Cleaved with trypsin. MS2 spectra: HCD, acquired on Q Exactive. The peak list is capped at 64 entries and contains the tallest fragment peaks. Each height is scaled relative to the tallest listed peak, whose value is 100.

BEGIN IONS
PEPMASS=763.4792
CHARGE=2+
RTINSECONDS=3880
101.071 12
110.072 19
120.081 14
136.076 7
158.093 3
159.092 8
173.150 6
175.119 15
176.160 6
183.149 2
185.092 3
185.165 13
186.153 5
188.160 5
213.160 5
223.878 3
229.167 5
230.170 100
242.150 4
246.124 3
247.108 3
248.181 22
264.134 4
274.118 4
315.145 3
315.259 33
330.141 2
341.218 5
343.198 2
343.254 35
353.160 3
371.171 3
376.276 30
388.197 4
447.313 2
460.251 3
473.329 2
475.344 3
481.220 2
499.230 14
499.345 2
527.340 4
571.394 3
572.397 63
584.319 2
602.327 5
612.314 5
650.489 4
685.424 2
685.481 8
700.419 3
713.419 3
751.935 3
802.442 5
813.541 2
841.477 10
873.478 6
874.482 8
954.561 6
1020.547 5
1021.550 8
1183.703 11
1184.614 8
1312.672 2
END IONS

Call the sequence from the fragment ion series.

The neutral mass is 1524.944 Da for the 2+ precursor at m/z 763.4792.

y series, reading in from the C-terminus, initial value water plus a proton (19.018):
y1 376.276: +357.258 = K(+229.16)
y2 475.344: +99.068 = V
y3 572.397: +97.053 = P
y4 685.481: +113.084 = L/I
y5 813.541: +128.060 = Q
y 1183.703: +370.162 = a gap, not read here
Going from the last y ion to the whole peptide (MH+): 342.25 = L/I with the terminal +229.16

b ladder as read from the N-terminus, with a proton (1.007) as the base:
b1 343.254: +342.247 = L/I with the terminal +229.16
b3 527.340: +184.086 = maybe P + S; order not shown
b4 713.419: +186.079 = W
b5 841.477: +128.058 = Q
b6 954.561: +113.084 = L/I
Whole peptide (MH+, less water) minus the last b ion: 553.38 = a gap, not read here

That gives [TMT6plex]-L[184.086]WQLPVK[TMT6plex]; these steps do not settle the rest. Mass does not tell L from I, so L stands for either.

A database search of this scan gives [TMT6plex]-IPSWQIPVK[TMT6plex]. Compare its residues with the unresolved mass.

The gap of 184.086 is PS, calculated 184.085.
Whole peptide: calculated 1524.943 Da, measured 1524.944.

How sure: very high, 99%
Fragment matches: y1 at 376.276, y2 at 475.344, y3 at 572.397, y4 at 685.481, y5 at 813.541, y8 at 1183.703, b1 at 343.254, b3 at 527.340, b4 at 713.419, b5 at 841.477, b6 at 954.561, a1 at 315.259, a3 at 499.345, a4 at 685.424, internal-PSW-H2O at 353.160, internal-PSW at 371.171, internal-PSWQ at 499.230, internal-PSWQI at 612.314, immonium Q at 101.071, immonium W at 159.092, whole tag at 230.170